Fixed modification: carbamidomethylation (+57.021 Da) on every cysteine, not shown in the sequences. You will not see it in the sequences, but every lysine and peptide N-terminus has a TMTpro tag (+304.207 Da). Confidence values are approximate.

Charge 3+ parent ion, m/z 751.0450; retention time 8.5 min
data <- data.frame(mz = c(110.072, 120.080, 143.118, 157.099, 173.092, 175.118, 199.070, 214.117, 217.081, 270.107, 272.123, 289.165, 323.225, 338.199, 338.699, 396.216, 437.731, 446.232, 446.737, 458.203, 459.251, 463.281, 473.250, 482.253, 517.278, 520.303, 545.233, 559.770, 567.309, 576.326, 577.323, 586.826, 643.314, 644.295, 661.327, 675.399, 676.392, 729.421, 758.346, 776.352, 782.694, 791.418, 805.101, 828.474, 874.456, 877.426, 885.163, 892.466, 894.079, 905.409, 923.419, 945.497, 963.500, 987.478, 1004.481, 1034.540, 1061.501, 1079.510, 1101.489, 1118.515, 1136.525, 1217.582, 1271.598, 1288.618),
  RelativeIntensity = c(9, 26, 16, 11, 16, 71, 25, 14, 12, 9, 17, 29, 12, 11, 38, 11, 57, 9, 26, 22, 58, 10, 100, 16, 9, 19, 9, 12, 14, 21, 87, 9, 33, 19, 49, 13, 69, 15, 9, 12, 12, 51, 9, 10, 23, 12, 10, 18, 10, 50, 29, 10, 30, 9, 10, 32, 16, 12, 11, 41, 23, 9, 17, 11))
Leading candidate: unidentified
Neutral mass: 2250.113 Da

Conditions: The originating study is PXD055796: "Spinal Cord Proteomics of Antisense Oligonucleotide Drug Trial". This sample is of Homo sapiens origin. The digest was prepared with trypsin. MS/MS on Orbitrap Astral, fragmentation by HCD.